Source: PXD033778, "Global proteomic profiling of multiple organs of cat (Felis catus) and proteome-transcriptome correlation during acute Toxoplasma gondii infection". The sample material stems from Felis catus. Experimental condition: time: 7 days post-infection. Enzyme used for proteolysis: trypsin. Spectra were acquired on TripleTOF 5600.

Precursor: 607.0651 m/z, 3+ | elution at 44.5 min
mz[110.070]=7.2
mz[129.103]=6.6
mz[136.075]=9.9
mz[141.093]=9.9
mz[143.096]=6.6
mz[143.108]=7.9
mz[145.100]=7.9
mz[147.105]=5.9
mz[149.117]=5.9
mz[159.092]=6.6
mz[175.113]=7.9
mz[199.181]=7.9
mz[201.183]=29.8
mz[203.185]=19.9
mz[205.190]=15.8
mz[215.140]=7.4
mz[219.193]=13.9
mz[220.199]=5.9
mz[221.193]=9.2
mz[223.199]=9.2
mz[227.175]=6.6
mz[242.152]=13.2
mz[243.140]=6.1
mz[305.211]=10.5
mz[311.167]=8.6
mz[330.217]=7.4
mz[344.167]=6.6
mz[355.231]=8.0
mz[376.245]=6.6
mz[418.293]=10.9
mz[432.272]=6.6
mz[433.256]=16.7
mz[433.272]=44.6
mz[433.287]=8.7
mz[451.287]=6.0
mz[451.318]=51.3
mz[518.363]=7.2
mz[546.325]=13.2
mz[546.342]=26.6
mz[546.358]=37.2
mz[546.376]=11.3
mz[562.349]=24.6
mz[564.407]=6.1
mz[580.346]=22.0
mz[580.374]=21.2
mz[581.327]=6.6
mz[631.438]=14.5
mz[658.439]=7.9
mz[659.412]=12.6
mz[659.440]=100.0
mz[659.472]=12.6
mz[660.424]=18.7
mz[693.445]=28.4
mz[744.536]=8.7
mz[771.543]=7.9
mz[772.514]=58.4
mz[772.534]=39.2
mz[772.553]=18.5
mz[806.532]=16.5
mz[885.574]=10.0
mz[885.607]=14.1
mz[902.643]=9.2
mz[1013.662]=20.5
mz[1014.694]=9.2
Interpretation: (+304.21)-QLLILQLLEK(+304.21), very strong, 99%
Chemical formula: C71[13C]14H151N19[15N]2O21
Precursor error: -3.8 ppm
Intensity explained: 45%
Bond coverage: 8 of 9
Protein: Myocardial zonula adherens protein (MYZAP, A0ABI7Y0X4)
Location: 409-418
Organism: Felis catus
Precursor neutral mass: 1818.173 Da
Residues whose order the peaks leave open: L8-E9
Peaks accounted for:
mz[110.070]=7.2 ?
mz[129.103]=6.6 ?
mz[136.075]=9.9 ?
mz[141.093]=9.9 ?
mz[143.096]=6.6 ?
mz[143.108]=7.9 ?
mz[145.100]=7.9 ?
mz[147.105]=5.9 ?
mz[149.117]=5.9 ?
mz[159.092]=6.6 ?
mz[175.113]=7.9 ?
mz[199.181]=7.9 int. LL-CO
mz[201.183]=29.8 ?
mz[203.185]=19.9 ?
mz[205.190]=15.8 ?
mz[215.140]=7.4 ?
mz[219.193]=13.9 ?
mz[220.199]=5.9 ?
mz[221.193]=9.2 ?
mz[223.199]=9.2 ?
mz[227.175]=6.6 int. LL
mz[242.152]=13.2 int. LQ
mz[243.140]=6.1 ?
mz[305.211]=10.5 whole tag
mz[311.167]=8.6 ?
mz[330.217]=7.4 ?
mz[344.167]=6.6 ?
mz[355.231]=8.0 ?
mz[376.245]=6.6 ?
mz[418.293]=10.9 ?
mz[432.272]=6.6 ?
mz[433.256]=16.7 ?
mz[433.272]=44.6 b1
mz[433.287]=8.7 ?
mz[451.287]=6.0 ?
mz[451.318]=51.3 y1
mz[518.363]=7.2 a2
mz[546.325]=13.2 ?
mz[546.342]=26.6 ?
mz[546.358]=37.2 b2
mz[546.376]=11.3 ?
mz[562.349]=24.6 y2-H2O
mz[564.407]=6.1 ?
mz[580.346]=22.0 ?
mz[580.374]=21.2 ?
mz[581.327]=6.6 ?
mz[631.438]=14.5 a3
mz[658.439]=7.9 ?
mz[659.412]=12.6 ?
mz[659.440]=100.0 b3
mz[659.472]=12.6 ?
mz[660.424]=18.7 ?
mz[693.445]=28.4 y3
mz[744.536]=8.7 ?
mz[771.543]=7.9 ?
mz[772.514]=58.4 b4
mz[772.534]=39.2 ?
mz[772.553]=18.5 ?
mz[806.532]=16.5 y4
mz[885.574]=10.0 ?
mz[885.607]=14.1 b5
mz[902.643]=9.2 ?
mz[1013.662]=20.5 b6
mz[1014.694]=9.2 ?